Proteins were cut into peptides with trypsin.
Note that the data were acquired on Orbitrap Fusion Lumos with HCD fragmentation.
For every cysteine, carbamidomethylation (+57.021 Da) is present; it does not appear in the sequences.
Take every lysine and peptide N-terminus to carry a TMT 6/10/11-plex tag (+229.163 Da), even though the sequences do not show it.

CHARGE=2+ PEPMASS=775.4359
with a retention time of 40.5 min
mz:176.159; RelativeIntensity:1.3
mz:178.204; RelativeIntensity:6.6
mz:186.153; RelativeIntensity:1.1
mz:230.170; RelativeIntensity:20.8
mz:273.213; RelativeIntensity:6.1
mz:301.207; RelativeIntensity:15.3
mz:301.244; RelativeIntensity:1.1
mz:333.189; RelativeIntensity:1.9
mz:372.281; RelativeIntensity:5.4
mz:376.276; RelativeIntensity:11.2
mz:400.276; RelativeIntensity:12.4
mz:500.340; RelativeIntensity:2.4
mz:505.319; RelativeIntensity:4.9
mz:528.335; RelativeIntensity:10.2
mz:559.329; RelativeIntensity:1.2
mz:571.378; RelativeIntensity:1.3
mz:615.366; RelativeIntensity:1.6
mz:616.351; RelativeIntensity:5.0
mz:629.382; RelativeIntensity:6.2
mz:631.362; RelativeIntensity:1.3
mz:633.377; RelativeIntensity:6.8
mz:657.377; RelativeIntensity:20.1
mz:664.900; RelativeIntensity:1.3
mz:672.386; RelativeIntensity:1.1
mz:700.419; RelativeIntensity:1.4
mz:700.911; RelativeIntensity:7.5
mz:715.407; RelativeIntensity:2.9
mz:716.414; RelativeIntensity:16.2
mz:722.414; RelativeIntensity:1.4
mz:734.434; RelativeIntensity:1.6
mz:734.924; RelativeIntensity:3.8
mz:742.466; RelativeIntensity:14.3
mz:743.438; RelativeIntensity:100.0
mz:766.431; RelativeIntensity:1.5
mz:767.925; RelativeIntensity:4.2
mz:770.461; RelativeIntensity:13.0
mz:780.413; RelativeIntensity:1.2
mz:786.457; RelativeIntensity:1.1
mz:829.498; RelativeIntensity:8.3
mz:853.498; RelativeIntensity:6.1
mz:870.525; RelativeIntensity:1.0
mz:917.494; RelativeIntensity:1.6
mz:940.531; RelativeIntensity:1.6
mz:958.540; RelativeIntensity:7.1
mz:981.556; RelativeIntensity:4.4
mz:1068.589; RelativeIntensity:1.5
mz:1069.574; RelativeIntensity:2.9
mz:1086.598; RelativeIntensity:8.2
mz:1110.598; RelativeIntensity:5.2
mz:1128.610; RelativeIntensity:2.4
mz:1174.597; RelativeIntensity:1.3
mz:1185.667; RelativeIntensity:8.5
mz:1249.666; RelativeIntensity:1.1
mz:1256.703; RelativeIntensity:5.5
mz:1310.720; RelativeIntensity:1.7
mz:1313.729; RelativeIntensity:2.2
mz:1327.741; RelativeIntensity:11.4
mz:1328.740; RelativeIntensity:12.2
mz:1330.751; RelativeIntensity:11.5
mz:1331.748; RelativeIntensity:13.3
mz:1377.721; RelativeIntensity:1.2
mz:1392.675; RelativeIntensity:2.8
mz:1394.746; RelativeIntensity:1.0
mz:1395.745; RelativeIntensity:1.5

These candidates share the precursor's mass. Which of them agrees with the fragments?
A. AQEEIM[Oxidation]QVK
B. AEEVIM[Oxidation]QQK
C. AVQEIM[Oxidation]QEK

Which one? C, AVQEIM[Oxidation]QEK. Tally of matched b and y ions: 4 for A, 4 for B and 12 for C.

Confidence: confident, 99%
Assignments: 230.17 = intact tag; 273.21 = a1; 301.21 = b1; 372.28 = a2; 376.28 = y1; 400.28 = b2; 500.34 = a3; 505.32 = y2; 528.34 = b3; 615.37 = y3-H2O; 616.35 = y3-NH3; 629.38 = a4; 633.38 = y3; 657.38 = b4; 716.41 = y4-CH4SO; 742.47 = a5; 743.44 = precursor-CH4SO^2+; 766.43 = precursor-H2O^2+; 770.46 = b5; 780.41 = y4; 829.50 = y5-CH4SO; 853.50 = b6-CH4SO; 917.49 = b6; 958.54 = y6-CH4SO; 981.56 = b7-CH4SO; 1086.60 = y7-CH4SO; 1110.60 = b8-CH4SO; 1174.60 = b8; 1185.67 = y8-CH4SO; 1249.67 = y8